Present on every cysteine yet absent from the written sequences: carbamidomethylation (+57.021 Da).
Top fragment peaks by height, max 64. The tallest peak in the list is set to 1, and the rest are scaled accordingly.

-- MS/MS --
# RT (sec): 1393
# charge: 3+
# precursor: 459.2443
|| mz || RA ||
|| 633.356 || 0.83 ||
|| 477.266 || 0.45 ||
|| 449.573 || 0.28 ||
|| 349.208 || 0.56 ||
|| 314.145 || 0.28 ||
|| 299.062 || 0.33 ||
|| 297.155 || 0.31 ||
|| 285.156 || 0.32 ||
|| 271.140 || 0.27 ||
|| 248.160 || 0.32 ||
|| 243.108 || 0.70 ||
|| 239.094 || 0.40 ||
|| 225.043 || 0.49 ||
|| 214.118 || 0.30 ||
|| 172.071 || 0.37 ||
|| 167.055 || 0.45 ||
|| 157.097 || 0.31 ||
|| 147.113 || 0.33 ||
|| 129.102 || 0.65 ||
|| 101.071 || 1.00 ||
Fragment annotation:
147.113 y1
248.160 y2
349.208 y3
477.266 y4
633.356 y6
214.118 b2
271.140 b3
129.102 y1-18
243.108 int(NGA)
285.156 int(QGV)
314.145 int(NGAA)
101.071 imm(Q)
Interpretation: VNGAATTQGVQTTK
Confidence: 99%
Monoisotopic mass: 1374.7103 Da; Matched intensity: 67%; Protein match: Immmunoglobulin lambda light chain variable region (IGL, A0A0A1E6M0); Protein positions: 175-188; Species: Equus caballus; Order taken from the database: V1-N2, A4-Q8, G9-V10

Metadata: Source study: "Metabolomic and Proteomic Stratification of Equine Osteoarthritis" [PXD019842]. This one is from Equus caballus. The peptides come from proteins digested with trypsin. Mass spectrometer: Q Exactive.